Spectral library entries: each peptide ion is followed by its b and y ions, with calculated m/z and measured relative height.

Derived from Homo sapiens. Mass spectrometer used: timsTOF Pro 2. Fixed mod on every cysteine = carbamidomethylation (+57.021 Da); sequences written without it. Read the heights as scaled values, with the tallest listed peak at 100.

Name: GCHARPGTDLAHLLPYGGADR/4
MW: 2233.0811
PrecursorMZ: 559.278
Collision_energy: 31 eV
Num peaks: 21
340.158 26 b6(2+)
355.118 40 b3
368.175 47 y7(2+)
418.204 23 y4
426.155 43 b4
475.226 96 y5
476.706 29 b9(2+)
533.248 87 b10(2+)
549.788 94 y10(2+)
568.767 100 b11(2+)
582.257 10 b5
637.296 86 b12(2+)
638.289 57 y6
693.838 47 b13(2+)
735.342 75 y7
736.331 12 b7
848.426 53 y8
880.438 27 b16(2+)
961.510 11 y9
1065.489 12 b10
1136.527 61 b11

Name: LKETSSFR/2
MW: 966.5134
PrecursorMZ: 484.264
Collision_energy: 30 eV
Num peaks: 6
371.229 47 b3
409.219 24 y3
496.251 47 y4
597.299 100 y5
726.342 68 y6
854.437 10 y7

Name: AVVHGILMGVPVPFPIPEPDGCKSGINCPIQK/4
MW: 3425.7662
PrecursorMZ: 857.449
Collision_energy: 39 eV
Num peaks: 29
380.195 19 y6(2+)
407.240 21 b4
439.749 48 b9(2+)
464.262 37 b5
485.308 33 y4
489.284 29 b10(2+)
537.810 67 b11(2+)
577.346 60 b6
587.344 21 b12(2+)
645.339 46 y5
690.430 48 b7
709.405 35 b14(2+)
759.382 41 y6
787.377 33 y14(2+)
821.470 21 b8
851.898 52 y15(2+)
878.492 26 b9
900.424 77 y16(2+)
929.487 18 y8
977.560 87 b10
1005.493 100 y18(2+)
1074.613 17 b11
1079.027 29 y19(2+)
1127.553 21 y20(2+)
1144.614 35 y10
1173.681 17 b12
1225.614 9 y22(2+)
1417.802 21 b14
1573.746 18 y14

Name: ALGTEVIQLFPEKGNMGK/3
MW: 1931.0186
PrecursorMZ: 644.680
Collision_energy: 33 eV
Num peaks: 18
242.150 39 b3
343.198 15 b4
382.192 38 y7(2+)
430.718 55 y8(2+)
449.218 76 y4
506.239 99 y5
560.795 58 y10(2+)
624.824 68 y11(2+)
634.334 90 y6
681.366 32 y12(2+)
730.900 100 y13(2+)
763.377 86 y7
860.429 39 y8
874.456 20 y16(2+)
1007.498 37 y9
1120.582 30 y10
1248.641 51 y11
1361.725 65 y12

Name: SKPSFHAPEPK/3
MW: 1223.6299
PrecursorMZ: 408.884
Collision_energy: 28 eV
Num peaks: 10
244.166 17 y2
342.677 20 b6(2+)
373.208 28 y3
456.732 36 y8(2+)
470.261 42 y4
505.259 11 y9(2+)
541.298 100 y5
547.287 30 b5
678.357 19 y6
825.425 4 y7

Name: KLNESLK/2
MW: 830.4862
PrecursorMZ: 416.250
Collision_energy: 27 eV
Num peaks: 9
242.186 34 b2
347.229 30 y3
356.229 21 b3
476.271 11 y4
485.272 85 b4
572.304 28 b5
590.314 65 y5
685.388 33 b6
703.398 100 y6